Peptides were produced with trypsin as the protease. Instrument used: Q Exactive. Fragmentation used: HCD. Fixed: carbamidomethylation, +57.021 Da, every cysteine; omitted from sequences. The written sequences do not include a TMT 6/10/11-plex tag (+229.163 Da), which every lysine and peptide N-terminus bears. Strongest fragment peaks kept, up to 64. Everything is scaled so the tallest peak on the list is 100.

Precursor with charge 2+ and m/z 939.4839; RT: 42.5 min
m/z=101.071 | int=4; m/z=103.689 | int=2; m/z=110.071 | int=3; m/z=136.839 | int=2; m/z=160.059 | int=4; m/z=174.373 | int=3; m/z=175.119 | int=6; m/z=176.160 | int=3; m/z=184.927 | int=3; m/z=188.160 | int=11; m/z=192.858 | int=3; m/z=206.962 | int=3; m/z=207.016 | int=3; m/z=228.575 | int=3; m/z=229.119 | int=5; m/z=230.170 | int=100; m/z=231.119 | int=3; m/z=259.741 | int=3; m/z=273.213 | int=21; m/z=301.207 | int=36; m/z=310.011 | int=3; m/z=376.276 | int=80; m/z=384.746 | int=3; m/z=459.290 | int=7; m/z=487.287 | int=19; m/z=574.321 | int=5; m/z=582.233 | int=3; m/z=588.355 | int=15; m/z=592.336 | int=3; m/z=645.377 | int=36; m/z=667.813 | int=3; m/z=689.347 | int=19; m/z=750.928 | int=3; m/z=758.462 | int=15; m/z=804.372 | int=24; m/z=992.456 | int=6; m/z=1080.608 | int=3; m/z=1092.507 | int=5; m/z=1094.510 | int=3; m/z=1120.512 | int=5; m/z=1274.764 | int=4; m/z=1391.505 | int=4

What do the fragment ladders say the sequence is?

For the precursor at m/z 939.4839 in charge state 2+, the neutral mass is 1876.953 Da.

Reading from the C-terminal end, the y series starts at water plus a proton (19.018):
y1 376.276: +357.258 = K(+229.16)
y3 588.355: +212.079 = a gap that may be D + P (this step gives no order)
y4 645.377: +57.022 = G
y5 758.462: +113.085 = L/I
The last y ion falls 1119.50 short of MH+, which corresponds to a gap, not read here

Reading from the N-terminal end, the b series starts at a proton (1.007):
b1 301.207: +300.200 = A with the terminal +229.16
b2 487.287: +186.080 = W
b3 574.321: +87.034 = S
b4 689.347: +115.026 = D
b5 804.372: +115.025 = D
b7 992.456: +188.084 = a gap that may be S + T (this step gives no order)
b8 1120.512: +128.056 = Q

Putting the steps together: AWSDD{188.084}QLG{212.079}K. This is not a full sequence. Any L could be I.

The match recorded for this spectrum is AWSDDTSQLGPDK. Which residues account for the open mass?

188.084 = TS (calculated 188.080)
212.079 = PD (calculated 212.080)
Whole peptide: calculated 1876.957 Da, measured 1876.953.

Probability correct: 99%
Peaks accounted for:
| m/z | ion |
|---|---|
| 230.170 | whole tag |
| 376.276 | y1 |
| 645.377 | y4 |
| 301.207 | b1 |
| 804.372 | b5 |
| 273.213 | a1 |
| 689.347 | b4 |
| 487.287 | b2 |
| 588.355 | y3 |
| 758.462 | y5 |
| 459.290 | a2 |
| 992.456 | b7 |
| 574.321 | b3 |
| 1120.512 | b8 |
| 101.071 | immonium Q |